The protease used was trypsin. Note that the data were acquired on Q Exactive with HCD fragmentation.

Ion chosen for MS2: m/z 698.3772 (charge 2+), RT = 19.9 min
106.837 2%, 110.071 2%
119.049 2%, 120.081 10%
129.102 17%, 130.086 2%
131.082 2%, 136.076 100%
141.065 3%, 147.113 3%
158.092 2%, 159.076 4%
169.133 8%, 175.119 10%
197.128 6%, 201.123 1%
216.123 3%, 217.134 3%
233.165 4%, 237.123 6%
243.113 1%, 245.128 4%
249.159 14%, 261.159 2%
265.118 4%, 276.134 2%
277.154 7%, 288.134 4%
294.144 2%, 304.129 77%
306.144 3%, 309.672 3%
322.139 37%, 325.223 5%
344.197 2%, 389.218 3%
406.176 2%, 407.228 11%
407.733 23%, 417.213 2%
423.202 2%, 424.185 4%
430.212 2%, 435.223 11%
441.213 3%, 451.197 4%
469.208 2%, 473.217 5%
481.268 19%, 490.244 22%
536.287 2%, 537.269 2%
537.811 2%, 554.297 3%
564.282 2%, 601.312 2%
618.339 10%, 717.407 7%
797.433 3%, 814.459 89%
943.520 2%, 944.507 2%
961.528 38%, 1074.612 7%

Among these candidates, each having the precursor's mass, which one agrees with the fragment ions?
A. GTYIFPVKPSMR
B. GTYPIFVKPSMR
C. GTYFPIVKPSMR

Candidate A: GTYIFPVKPSMR. How many b and y ions match? 13 for A, 8 for B and 9 for C.

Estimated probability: 99%
Annotation: 136.076 imm Y, 814.459 y7, 304.129 b3-H2O, 961.528 y8, 322.139 b3, 407.733 y7^2, 490.244 y4, 481.268 y8^2, 249.159 int. YI-CO, 407.228 a4, 435.223 b4, 175.119 y1, 120.081 imm F, 618.339 y5, 169.133 int. PV-CO, 277.154 int. YI, 717.407 y6, 1074.612 y9, 237.123 int. TY-CO, 197.128 int. PV, 325.223 int. PVK, 473.217 y4-NH3, 245.128 int. FP, 265.118 int. TY, 159.076 b2, 233.165 int. IF-CO, 797.433 y7-NH3, 141.065 b2-H2O, 217.134 int. FP-CO, 344.197 int. FPV, 131.082 a2, 944.507 y8-NH3, 564.282 b5-H2O, 261.159 int. IF, 537.811 y9^2, 601.312 y5-NH3, 294.144 a3, 158.092 y1-NH3, 417.213 b4-H2O, 943.520 y8-H2O